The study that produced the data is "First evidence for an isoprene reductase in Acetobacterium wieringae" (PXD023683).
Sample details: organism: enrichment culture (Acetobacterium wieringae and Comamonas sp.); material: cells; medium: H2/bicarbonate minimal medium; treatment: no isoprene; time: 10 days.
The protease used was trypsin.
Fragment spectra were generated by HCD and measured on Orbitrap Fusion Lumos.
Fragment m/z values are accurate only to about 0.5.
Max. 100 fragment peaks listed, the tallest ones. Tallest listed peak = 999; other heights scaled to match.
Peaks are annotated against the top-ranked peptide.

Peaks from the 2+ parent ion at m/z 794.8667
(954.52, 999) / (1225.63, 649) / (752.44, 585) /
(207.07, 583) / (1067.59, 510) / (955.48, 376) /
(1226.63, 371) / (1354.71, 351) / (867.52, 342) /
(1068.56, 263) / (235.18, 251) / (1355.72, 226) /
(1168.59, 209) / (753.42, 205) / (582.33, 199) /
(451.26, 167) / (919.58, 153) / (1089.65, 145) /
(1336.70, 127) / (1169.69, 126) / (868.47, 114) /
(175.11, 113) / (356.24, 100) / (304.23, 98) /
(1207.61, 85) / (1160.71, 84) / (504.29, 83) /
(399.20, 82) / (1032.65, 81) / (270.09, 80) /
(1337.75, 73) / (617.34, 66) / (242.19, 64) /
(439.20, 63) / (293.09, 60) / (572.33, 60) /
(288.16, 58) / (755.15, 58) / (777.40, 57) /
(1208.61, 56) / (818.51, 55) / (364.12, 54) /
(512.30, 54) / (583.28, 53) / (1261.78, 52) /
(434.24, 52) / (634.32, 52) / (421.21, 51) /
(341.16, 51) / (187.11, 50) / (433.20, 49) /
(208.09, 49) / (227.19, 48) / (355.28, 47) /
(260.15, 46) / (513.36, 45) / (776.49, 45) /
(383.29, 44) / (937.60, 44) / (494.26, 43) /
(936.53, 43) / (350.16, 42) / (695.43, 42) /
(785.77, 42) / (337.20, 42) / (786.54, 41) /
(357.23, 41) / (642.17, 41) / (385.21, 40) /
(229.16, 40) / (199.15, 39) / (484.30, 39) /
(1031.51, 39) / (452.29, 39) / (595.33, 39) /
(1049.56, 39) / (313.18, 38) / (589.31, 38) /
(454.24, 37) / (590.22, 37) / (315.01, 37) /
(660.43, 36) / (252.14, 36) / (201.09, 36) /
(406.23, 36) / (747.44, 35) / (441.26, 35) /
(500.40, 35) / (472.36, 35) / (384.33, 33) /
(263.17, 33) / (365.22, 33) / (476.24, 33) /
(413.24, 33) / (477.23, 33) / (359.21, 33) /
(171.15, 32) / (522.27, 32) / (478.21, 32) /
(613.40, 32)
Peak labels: 175.11 -> y1; 304.23 -> y2; 451.26 -> y3; 582.33 -> y4; 695.43 -> y5; 752.44 -> y6; 867.52 -> y7; 954.52 -> y8; 1067.59 -> y9; 1168.59 -> y10; 1225.63 -> y11; 613.40 -> y11^2+; 1354.71 -> y12; 235.18 -> b2; 364.12 -> b3; 421.21 -> b4; 522.27 -> b5; 936.53 -> y8-18; 1049.56 -> y9-18; 1207.61 -> y11-18; 1336.70 -> y12-18; 504.29 -> b5-18; 617.34 -> b6-18; 207.07 -> a2; 494.26 -> a5; 452.29 -> y3 isotope; 583.28 -> y4 isotope; 753.42 -> y6 isotope; 868.47 -> y7 isotope; 955.48 -> y8 isotope; 1068.56 -> y9 isotope; 1169.69 -> y10 isotope; 1226.63 -> y11 isotope; 1355.72 -> y12 isotope
First choice: AYEGTLSDGLMFER 0.99
Mods: none | Precursor error: -3.2 ppm | Neutral mass: 1587.719 Da | Residues the ladder does not order: A1-Y2